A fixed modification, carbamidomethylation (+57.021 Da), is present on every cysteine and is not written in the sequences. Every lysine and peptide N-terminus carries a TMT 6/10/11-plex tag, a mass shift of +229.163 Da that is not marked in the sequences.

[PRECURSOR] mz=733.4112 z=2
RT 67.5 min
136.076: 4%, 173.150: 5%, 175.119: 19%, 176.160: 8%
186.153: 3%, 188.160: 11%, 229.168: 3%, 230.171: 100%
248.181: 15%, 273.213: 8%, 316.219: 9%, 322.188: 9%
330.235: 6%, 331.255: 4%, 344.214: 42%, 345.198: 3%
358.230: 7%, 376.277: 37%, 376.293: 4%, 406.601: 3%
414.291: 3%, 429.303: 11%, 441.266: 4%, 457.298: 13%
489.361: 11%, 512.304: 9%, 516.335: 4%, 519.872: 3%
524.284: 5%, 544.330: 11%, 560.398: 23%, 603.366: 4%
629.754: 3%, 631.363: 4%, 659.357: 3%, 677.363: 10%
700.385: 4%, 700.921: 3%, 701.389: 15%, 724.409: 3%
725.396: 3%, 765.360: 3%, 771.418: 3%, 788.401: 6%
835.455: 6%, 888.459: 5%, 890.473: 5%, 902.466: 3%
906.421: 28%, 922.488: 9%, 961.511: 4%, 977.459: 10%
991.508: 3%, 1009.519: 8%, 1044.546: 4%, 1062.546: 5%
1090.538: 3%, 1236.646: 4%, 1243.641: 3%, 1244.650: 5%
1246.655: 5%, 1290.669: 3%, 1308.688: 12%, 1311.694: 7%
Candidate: NLSSCDALK [99%]
Mods: only the fixed ones
Monoisotopic mass: 1464.8012 Da
Bonds covered: 7 of 8
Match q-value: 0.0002
From protein: Catenin delta-2 (Ctnnd2, O35927)
Measured neutral mass: 1464.808 Da
Cleavage: one end was not made by the enzyme
Peak identities:
- 230.171: whole tag
- 316.219: a1
- 344.214: b1
- 376.277: y1
- 429.303: a2
- 457.298: b2
- 489.361: y2
- 516.335: a3
- 544.330: b3
- 560.398: y3
- 603.366: a4
- 631.363: b4
- 724.409: parent-H2O²⁺
- 835.455: y5
- 906.421: b6
- 922.488: y6
- 977.459: b7
- 991.508: y7-H2O
- 1009.519: y7
- 1062.546: a8
- 1090.538: b8

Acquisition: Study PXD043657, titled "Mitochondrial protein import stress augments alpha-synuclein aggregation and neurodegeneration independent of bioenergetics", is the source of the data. The material is from Mus musculus. Sample details: material: spinal cord, Triton X-100 insoluble fraction; extract: 0.5% Triton X-100 insoluble fraction. The digest was prepared with trypsin. MS instrument: Orbitrap Fusion Lumos.